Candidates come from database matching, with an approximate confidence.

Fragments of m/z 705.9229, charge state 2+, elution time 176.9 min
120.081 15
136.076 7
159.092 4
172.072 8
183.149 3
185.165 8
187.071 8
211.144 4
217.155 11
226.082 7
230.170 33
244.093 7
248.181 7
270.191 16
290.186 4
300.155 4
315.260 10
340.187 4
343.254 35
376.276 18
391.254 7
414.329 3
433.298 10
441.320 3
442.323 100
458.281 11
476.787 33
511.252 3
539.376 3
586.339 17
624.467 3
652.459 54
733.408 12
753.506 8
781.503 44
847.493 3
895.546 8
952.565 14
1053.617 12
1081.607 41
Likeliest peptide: [TMT6plex]-IVPLENGEIVV
Match probability: 0.99
Formula: C62[13C]4H112N13[15N]O19; Calculated mass: 1409.8333 Da; Protein: Laminin subunit alpha-5 (LAMA5, O15230); Position in protein: 222-232; Protein's organism: Homo sapiens; Observed mass: 1409.831 Da; Termini: one end was not made by the enzyme; Stretches of unproven order: none
Fragment matches:
ion	m/z
internal NG	172.072
internal PL-CO	183.149
internal GE	187.071
internal PL	211.144
y2+	217.155
internal EN-H2O	226.082
cleaved tag	230.170
internal EN	244.093
internal GEI	300.155
a1+	315.260
internal PLE	340.187
b1+	343.254
a2+	414.329
b2+	442.323
internal PLENG	511.252
b3+	539.376
a4+	624.467
b4+	652.459
a5+	753.506
b5+	781.503
b6+	895.546
b7+	952.565
a8+	1053.617
b8+	1081.607

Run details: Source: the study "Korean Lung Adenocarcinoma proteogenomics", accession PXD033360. Species of origin: Homo sapiens. Sample conditions: material: lung tissue; clinical group: never-smoker lung adenocarcinoma without EGFR or ALK alteration; extract: tryptic peptides, high-pH reversed-phase fraction, global proteome; fraction: 14. The proteins had been digested by trypsin. Instrument: Q Exactive; fragmentation: HCD.